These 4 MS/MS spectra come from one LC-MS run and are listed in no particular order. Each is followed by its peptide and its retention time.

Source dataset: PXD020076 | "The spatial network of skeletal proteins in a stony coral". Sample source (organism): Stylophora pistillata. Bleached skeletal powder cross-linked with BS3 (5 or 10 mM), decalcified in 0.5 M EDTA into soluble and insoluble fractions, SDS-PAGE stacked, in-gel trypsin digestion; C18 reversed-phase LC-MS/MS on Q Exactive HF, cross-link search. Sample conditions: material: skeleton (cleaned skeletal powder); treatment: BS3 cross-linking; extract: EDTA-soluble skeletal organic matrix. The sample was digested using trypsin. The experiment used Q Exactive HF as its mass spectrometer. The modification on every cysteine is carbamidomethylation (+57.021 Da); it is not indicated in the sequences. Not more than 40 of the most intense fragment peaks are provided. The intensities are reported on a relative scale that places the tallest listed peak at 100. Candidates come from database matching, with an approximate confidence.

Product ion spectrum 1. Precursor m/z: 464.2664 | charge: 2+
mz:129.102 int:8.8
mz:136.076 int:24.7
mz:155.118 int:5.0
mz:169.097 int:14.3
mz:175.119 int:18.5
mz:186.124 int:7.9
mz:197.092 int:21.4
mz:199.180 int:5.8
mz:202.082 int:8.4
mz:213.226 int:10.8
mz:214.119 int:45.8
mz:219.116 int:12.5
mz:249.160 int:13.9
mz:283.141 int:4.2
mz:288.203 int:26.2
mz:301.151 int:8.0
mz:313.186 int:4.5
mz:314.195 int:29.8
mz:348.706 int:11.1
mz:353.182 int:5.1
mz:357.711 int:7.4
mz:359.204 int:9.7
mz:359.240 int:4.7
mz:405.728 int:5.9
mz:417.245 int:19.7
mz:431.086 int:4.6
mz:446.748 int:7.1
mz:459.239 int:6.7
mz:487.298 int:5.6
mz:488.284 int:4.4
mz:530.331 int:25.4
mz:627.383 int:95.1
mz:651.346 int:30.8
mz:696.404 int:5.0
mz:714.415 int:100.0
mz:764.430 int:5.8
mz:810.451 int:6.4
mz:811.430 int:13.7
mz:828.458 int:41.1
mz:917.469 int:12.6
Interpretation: VNSPLELR, almost certain
Explained peaks:
mz:129.102 int:8.8 (unknown)
mz:136.076 int:24.7 (unknown)
mz:155.118 int:5.0 (unknown)
mz:169.097 int:14.3 (unknown)
mz:175.119 int:18.5 (y1)
mz:186.124 int:7.9 (a2)
mz:197.092 int:21.4 (b2-NH3)
mz:199.180 int:5.8 (unknown)
mz:202.082 int:8.4 (int. NS)
mz:213.226 int:10.8 (unknown)
mz:214.119 int:45.8 (b2)
mz:219.116 int:12.5 (unknown)
mz:249.160 int:13.9 (unknown)
mz:283.141 int:4.2 (b3-H2O)
mz:288.203 int:26.2 (y2)
mz:301.151 int:8.0 (b3)
mz:313.186 int:4.5 (unknown)
mz:314.195 int:29.8 (y5++)
mz:348.706 int:11.1 (y6-H2O++)
mz:353.182 int:5.1 (unknown)
mz:357.711 int:7.4 (y6++)
mz:359.204 int:9.7 (unknown)
mz:359.240 int:4.7 (unknown)
mz:405.728 int:5.9 (y7-H2O++)
mz:417.245 int:19.7 (y3)
mz:431.086 int:4.6 (unknown)
mz:446.748 int:7.1 (unknown)
mz:459.239 int:6.7 (unknown)
mz:487.298 int:5.6 (unknown)
mz:488.284 int:4.4 (unknown)
mz:530.331 int:25.4 (y4)
mz:627.383 int:95.1 (y5)
mz:651.346 int:30.8 (unknown)
mz:696.404 int:5.0 (y6-H2O)
mz:714.415 int:100.0 (y6)
mz:764.430 int:5.8 (unknown)
mz:810.451 int:6.4 (y7-H2O)
mz:811.430 int:13.7 (y7-NH3)
mz:828.458 int:41.1 (y7)
mz:917.469 int:12.6 (unknown)
RT: 56.4 min

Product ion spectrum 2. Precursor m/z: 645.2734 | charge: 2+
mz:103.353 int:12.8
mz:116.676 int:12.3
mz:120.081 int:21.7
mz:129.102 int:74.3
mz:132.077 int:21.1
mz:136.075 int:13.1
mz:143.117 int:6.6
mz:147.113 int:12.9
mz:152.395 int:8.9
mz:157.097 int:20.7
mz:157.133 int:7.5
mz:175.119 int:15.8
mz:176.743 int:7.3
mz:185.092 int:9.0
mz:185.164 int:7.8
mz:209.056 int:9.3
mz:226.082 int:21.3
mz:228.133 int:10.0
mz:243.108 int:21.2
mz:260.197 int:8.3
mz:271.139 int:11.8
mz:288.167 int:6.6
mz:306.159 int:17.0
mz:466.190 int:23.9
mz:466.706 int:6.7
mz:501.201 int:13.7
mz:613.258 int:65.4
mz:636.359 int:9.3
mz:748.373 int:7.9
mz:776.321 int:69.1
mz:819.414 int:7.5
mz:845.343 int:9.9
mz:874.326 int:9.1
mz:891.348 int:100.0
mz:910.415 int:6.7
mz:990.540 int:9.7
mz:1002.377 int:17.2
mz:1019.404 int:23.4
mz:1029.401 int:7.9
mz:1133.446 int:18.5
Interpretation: GVNQN[Deamidated]YFCMR, almost certain
Explained peaks:
mz:103.353 int:12.8 (unknown)
mz:116.676 int:12.3 (unknown)
mz:120.081 int:21.7 (imm(F))
mz:129.102 int:74.3 (a2)
mz:132.077 int:21.1 (unknown)
mz:136.075 int:13.1 (imm(Y))
mz:143.117 int:6.6 (unknown)
mz:147.113 int:12.9 (unknown)
mz:152.395 int:8.9 (unknown)
mz:157.097 int:20.7 (b2)
mz:157.133 int:7.5 (unknown)
mz:175.119 int:15.8 (y1)
mz:176.743 int:7.3 (unknown)
mz:185.092 int:9.0 (unknown)
mz:185.164 int:7.8 (unknown)
mz:209.056 int:9.3 (unknown)
mz:226.082 int:21.3 (unknown)
mz:228.133 int:10.0 (unknown)
mz:243.108 int:21.2 (int. NQ)
mz:260.197 int:8.3 (unknown)
mz:271.139 int:11.8 (b3)
mz:288.167 int:6.6 (unknown)
mz:306.159 int:17.0 (y2)
mz:466.190 int:23.9 (y3)
mz:466.706 int:6.7 (unknown)
mz:501.201 int:13.7 (unknown)
mz:613.258 int:65.4 (y4)
mz:636.359 int:9.3 (unknown)
mz:748.373 int:7.9 (unknown)
mz:776.321 int:69.1 (y5)
mz:819.414 int:7.5 (unknown)
mz:845.343 int:9.9 (unknown)
mz:874.326 int:9.1 (y6-NH3)
mz:891.348 int:100.0 (y6)
mz:910.415 int:6.7 (unknown)
mz:990.540 int:9.7 (unknown)
mz:1002.377 int:17.2 (y7-NH3)
mz:1019.404 int:23.4 (y7)
mz:1029.401 int:7.9 (unknown)
mz:1133.446 int:18.5 (y8)
RT: 59.9 min

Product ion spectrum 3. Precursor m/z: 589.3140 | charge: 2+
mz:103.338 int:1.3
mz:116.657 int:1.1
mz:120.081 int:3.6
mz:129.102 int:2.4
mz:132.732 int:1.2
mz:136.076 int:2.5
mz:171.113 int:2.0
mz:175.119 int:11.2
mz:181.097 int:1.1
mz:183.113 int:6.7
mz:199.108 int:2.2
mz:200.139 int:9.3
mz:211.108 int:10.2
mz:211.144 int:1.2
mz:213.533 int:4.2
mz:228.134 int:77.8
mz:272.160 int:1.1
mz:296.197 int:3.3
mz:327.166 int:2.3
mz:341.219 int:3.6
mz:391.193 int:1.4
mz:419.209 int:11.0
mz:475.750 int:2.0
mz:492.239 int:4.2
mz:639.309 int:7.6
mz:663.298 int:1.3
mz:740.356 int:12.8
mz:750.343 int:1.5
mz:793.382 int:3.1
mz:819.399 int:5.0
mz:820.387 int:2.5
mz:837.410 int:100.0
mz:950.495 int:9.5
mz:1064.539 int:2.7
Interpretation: LNIPTFTTDR, almost certain
Explained peaks:
mz:103.338 int:1.3 (unknown)
mz:116.657 int:1.1 (unknown)
mz:120.081 int:3.6 (imm(F))
mz:129.102 int:2.4 (unknown)
mz:132.732 int:1.2 (unknown)
mz:136.076 int:2.5 (unknown)
mz:171.113 int:2.0 (int. PT-CO)
mz:175.119 int:11.2 (y1)
mz:181.097 int:1.1 (int. PT-H2O)
mz:183.113 int:6.7 (unknown)
mz:199.108 int:2.2 (int. PT)
mz:200.139 int:9.3 (a2)
mz:211.108 int:10.2 (b2-NH3)
mz:211.144 int:1.2 (int. IP)
mz:213.533 int:4.2 (unknown)
mz:228.134 int:77.8 (b2)
mz:272.160 int:1.1 (unknown)
mz:296.197 int:3.3 (unknown)
mz:327.166 int:2.3 (unknown)
mz:341.219 int:3.6 (b3)
mz:391.193 int:1.4 (y3)
mz:419.209 int:11.0 (y7++)
mz:475.750 int:2.0 (y8++)
mz:492.239 int:4.2 (y4)
mz:639.309 int:7.6 (y5)
mz:663.298 int:1.3 (int. PTFTTD)
mz:740.356 int:12.8 (y6)
mz:750.343 int:1.5 (unknown)
mz:793.382 int:3.1 (unknown)
mz:819.399 int:5.0 (y7-H2O)
mz:820.387 int:2.5 (y7-NH3)
mz:837.410 int:100.0 (y7)
mz:950.495 int:9.5 (y8)
mz:1064.539 int:2.7 (y9)
RT: 79.7 min

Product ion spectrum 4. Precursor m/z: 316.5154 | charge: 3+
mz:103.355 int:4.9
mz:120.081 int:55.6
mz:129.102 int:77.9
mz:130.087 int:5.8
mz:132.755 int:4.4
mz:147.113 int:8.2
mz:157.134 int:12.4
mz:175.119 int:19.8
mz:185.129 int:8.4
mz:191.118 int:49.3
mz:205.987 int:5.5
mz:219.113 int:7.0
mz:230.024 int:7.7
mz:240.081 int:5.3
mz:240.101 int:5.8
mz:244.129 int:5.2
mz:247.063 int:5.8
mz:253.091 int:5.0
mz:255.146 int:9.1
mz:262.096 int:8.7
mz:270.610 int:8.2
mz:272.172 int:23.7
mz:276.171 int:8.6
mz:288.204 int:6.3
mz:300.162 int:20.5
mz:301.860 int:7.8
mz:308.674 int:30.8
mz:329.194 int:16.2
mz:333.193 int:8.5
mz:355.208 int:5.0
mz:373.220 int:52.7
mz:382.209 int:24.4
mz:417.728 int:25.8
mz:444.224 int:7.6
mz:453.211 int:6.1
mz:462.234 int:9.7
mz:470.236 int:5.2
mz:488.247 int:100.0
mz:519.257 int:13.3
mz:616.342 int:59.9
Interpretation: IAFKN[Deamidated]TPR, almost certain
Explained peaks:
mz:103.355 int:4.9 (unknown)
mz:120.081 int:55.6 (imm(F))
mz:129.102 int:77.9 (unknown)
mz:130.087 int:5.8 (unknown)
mz:132.755 int:4.4 (unknown)
mz:147.113 int:8.2 (unknown)
mz:157.134 int:12.4 (a2)
mz:175.119 int:19.8 (y1)
mz:185.129 int:8.4 (b2)
mz:191.118 int:49.3 (int. AF-CO)
mz:205.987 int:5.5 (unknown)
mz:219.113 int:7.0 (int. AF)
mz:230.024 int:7.7 (unknown)
mz:240.081 int:5.3 (unknown)
mz:240.101 int:5.8 (unknown)
mz:244.129 int:5.2 (int. KN[Deamidated])
mz:247.063 int:5.8 (unknown)
mz:253.091 int:5.0 (unknown)
mz:255.146 int:9.1 (y2-NH3)
mz:262.096 int:8.7 (unknown)
mz:270.610 int:8.2 (unknown)
mz:272.172 int:23.7 (y2)
mz:276.171 int:8.6 (int. FK)
mz:288.204 int:6.3 (unknown)
mz:300.162 int:20.5 (y5-NH3++)
mz:301.860 int:7.8 (unknown)
mz:308.674 int:30.8 (y5++)
mz:329.194 int:16.2 (unknown)
mz:333.193 int:8.5 (unknown)
mz:355.208 int:5.0 (y3-H2O)
mz:373.220 int:52.7 (y3)
mz:382.209 int:24.4 (y6++)
mz:417.728 int:25.8 (y7++)
mz:444.224 int:7.6 (unknown)
mz:453.211 int:6.1 (unknown)
mz:462.234 int:9.7 (int. AFKN[Deamidated])
mz:470.236 int:5.2 (y4-H2O)
mz:488.247 int:100.0 (y4)
mz:519.257 int:13.3 (unknown)
mz:616.342 int:59.9 (y5)
RT: 36.2 min